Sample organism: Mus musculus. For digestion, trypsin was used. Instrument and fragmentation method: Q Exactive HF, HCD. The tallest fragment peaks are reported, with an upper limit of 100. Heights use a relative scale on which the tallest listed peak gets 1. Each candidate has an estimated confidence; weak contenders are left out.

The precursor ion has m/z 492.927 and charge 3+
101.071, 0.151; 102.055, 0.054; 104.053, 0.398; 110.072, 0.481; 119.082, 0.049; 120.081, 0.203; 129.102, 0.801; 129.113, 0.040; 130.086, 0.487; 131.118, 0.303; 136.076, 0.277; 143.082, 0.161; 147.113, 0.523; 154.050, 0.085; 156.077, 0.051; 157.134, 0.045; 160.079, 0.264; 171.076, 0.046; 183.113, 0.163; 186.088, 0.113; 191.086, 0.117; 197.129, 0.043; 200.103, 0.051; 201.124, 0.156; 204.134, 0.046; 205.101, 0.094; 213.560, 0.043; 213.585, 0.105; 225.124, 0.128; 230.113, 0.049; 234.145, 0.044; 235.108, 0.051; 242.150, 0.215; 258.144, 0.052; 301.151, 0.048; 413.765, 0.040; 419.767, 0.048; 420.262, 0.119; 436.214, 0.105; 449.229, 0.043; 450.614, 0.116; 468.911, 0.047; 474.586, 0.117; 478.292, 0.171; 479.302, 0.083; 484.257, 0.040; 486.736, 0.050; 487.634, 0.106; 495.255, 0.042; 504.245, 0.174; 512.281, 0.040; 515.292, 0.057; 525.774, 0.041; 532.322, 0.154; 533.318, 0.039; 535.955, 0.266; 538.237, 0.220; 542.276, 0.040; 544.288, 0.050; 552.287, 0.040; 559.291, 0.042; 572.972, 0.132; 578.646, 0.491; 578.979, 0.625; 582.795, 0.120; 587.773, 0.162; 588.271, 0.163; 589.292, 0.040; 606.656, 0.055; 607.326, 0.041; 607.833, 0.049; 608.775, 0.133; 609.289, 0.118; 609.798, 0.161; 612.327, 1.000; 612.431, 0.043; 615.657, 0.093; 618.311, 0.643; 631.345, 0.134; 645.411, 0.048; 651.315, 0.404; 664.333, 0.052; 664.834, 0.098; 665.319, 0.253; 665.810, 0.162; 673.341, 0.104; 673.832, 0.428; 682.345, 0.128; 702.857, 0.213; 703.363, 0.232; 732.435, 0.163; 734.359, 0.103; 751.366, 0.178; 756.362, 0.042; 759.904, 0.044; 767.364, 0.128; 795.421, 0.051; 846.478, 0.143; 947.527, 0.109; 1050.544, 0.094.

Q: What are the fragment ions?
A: 147.113 [y1], 532.322 [y4], 645.411 [y5], 732.435 [y6], 846.478 [y7], 947.527 [y8], 1050.544 [y9], 525.774 [y9(2+)], 582.795 [y10(2+)], 618.311 [y11(2+)], 682.345 [y12(2+)], 242.150 [b2], 129.102 [y1-H2O], 130.086 [y1-NH3], 258.144 [y2-NH3], 515.292 [y4-NH3], 609.798 [y11-NH3(2+)], 673.341 [y12-H2O(2+)], 673.832 [y12-NH3(2+)], 225.124 [b2-NH3], 101.071 [imm(Q)], 129.113 [imm(R)]

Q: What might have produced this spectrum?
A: LQANCTNSITRQK (confidence 0.99)

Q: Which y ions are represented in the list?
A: y1, y4, y5, y6, y7, y8, y9, y10, y11 and y12.

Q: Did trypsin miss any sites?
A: 1 missed, following R11.